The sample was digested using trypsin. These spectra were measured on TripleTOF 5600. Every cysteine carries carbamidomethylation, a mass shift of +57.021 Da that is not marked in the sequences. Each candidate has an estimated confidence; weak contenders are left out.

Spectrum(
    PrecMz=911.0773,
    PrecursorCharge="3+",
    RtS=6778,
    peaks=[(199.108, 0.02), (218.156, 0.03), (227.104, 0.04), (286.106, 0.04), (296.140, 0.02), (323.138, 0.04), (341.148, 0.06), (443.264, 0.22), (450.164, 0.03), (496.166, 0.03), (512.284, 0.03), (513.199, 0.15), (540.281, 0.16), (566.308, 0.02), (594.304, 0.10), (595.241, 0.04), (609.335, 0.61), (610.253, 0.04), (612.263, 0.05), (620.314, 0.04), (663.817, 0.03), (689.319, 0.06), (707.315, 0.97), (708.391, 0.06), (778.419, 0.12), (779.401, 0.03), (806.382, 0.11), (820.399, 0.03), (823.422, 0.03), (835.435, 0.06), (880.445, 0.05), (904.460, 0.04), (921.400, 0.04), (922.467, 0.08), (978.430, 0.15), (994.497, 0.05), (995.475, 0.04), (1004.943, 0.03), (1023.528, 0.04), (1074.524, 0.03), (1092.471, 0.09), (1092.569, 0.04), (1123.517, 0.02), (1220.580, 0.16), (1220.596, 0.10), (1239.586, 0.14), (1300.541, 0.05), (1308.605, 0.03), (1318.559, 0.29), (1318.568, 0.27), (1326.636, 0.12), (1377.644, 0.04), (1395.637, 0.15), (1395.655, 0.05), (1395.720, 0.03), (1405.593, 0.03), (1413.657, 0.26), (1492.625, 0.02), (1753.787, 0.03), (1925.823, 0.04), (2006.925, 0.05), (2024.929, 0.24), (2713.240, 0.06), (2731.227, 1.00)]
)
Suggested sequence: SAGRPMMSNGEAESSHCVHCSIAKK
Estimated confidence: 0.60
Matched peaks: y10(2+) (620.314) | y11(2+) (663.817) | y10 (1239.586) | b13-18 (1300.541) | y11-18 (1308.605) | b13 (1318.559) | y11 (1326.636) | y12-18 (1395.655) | b14 (1405.593) | y12 (1413.657) | b15 (1492.625) | precursor (2731.227)